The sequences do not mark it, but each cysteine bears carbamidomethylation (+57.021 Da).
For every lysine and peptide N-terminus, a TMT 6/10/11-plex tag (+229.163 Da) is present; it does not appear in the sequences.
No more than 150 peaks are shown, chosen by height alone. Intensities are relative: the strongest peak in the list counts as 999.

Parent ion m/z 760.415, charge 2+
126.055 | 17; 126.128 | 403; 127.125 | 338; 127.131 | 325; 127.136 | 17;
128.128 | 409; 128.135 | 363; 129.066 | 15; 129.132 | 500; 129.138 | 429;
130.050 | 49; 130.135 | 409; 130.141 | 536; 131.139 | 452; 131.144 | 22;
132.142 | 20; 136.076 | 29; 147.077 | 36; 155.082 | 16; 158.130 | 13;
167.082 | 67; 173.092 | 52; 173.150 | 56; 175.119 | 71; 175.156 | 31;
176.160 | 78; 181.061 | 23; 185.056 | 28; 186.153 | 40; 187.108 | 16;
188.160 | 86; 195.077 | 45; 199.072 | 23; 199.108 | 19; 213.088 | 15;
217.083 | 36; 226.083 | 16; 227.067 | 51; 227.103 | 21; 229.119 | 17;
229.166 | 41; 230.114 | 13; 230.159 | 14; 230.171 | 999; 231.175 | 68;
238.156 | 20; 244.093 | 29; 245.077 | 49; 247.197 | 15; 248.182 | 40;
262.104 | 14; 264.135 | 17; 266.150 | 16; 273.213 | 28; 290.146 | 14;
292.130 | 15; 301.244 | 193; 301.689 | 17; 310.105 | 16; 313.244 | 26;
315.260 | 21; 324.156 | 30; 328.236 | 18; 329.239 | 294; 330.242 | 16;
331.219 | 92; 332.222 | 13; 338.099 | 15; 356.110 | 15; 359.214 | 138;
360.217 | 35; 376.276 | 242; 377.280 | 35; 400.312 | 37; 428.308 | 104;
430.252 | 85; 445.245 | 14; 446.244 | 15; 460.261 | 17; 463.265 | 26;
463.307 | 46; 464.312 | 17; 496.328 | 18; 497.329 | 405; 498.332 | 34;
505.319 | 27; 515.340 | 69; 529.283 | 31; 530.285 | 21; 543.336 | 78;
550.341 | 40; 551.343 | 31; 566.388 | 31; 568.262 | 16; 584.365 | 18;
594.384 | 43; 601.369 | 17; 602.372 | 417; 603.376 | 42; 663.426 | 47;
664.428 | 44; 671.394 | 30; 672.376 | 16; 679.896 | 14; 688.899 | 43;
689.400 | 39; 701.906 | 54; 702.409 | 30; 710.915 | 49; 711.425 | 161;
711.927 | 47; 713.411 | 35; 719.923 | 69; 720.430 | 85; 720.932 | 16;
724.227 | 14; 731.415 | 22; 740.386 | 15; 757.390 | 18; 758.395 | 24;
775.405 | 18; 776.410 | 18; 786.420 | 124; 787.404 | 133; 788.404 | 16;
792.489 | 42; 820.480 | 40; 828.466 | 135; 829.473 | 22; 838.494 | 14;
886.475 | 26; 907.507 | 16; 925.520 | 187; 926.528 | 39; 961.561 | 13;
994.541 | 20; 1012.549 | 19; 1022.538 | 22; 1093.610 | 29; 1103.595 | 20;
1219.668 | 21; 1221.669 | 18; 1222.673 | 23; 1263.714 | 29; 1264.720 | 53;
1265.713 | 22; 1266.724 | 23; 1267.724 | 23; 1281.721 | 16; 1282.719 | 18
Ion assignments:
126.128,tag reporter
127.125,tag reporter
127.131,tag reporter
127.136,tag reporter
128.128,tag reporter
128.135,tag reporter
129.132,tag reporter
129.138,tag reporter
130.135,tag reporter
130.141,tag reporter
131.139,tag reporter
131.144,tag reporter
132.142,tag reporter+i
230.171,tag ion
231.175,tag ion+i
301.244,a1
324.156,internal-PPE
329.239,b1
330.242,b1+i
376.276,y1
377.280,y1+i
400.312,a2
428.308,b2
463.265,y6^2
497.329,b3-H3PO4
498.332,b3-H3PO4+i
505.319,y2
584.365,y3-H2O
594.384,b4-H3PO4
602.372,y3
603.376,y3+i
711.425,precursor-H3PO4^2
711.927,precursor-H3PO4^2+i
713.411,y4-H2O
731.415,y4
820.480,b6-H3PO4
828.466,y5
829.473,y5+i
907.507,y6-H2O
925.520,y6
926.528,y6+i
994.541,y7-H3PO4
1093.610,y8-H3PO4
Call: VVS[Phospho]PPEPEK
Posterior probability: 99%
Could also be: -
Modifications: phosphorylation on S3; Molecular formula: C60[13C]8H113N12[15N]2O22P; Theoretical neutral mass: 1518.8101 Da; Share of listed intensity explained: 69%; Backbone bonds with an ion: 8 of 8; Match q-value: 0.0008; Source protein: Cell cycle and apoptosis regulator protein 2 (Ccar2, Q8VDP4); Residues: 566-574; Species: Mus musculus; Observed mass: 1518.815 Da; Stretches of unproven order: none

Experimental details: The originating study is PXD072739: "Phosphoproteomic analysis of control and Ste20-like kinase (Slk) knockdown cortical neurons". Derived from Mus musculus. The study asks which phosphorylation sites in mouse cortical neurons depend on the kinase SLK. Cultured neurons were transduced with control or shRNA against Slk lentivirus (5 replicates each), TMT10plex-labelled, combined, phospho-enriched and fractionated, so each run holds all conditions mixed. Conditions of this sample: material: cultured cortical neurons; time: 14-15 days in vitro; medium: Basal Medium Eagle with B-27, FBS, glucose, L-glutamine; extract: phosphopeptide enrichment; mixed conditions: control vector (channels 126-128C) and Slk knockdown shRNA (channels 129N-131). Protein cleavage by trypsin. For these measurements the instrument was Q Exactive and fragmentation was done by HCD.